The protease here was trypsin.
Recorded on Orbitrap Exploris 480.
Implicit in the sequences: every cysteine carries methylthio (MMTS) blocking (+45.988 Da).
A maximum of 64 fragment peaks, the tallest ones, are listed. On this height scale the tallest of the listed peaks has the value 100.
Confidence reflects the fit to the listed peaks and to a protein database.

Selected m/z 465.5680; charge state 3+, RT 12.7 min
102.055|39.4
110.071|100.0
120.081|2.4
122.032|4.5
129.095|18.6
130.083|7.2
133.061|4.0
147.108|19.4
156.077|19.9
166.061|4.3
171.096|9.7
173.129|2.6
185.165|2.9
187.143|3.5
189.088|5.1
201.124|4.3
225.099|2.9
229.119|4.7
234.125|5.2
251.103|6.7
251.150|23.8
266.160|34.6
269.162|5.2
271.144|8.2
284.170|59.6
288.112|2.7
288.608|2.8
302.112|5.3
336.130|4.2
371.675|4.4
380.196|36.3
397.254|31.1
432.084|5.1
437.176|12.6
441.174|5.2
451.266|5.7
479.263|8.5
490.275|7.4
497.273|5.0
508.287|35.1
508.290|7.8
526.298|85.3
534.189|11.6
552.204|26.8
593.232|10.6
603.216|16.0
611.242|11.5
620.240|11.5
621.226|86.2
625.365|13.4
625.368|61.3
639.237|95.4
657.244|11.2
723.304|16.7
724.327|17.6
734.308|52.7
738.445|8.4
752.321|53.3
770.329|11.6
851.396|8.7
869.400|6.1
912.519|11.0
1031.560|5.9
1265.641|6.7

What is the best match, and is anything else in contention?
- ESEHSSLVELHK [0.99]

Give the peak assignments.
a1 at 102.055, immonium H at 110.071, int. SL-CO at 173.129, a2 at 189.088, int. SL at 201.124, int. HS at 225.099, int. VE at 229.119, int. LH at 251.150, y2-H2O at 266.160, y2 at 284.170, y3 at 397.254, int. SEHS at 441.174, y4-H2O at 508.287, y4 at 526.298, b5-H2O at 552.204, y5 at 625.368, b6-H2O at 639.237, b6 at 657.244, y6 at 738.445, b7-H2O at 752.321, b7 at 770.329, b8-H2O at 851.396, b8 at 869.400, y8 at 912.519, y9-H2O at 1031.560, y11 at 1265.641

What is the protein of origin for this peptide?
COP1-interactive protein 1 (CIP1, F4JZY1), residues 328 to 339; the same sequence is also encoded elsewhere (other genes: 4).

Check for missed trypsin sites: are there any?
None present.

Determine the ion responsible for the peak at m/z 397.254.
At m/z 397.254 the ion is y3, which denotes the last 3 residues (LHK), charge 1+.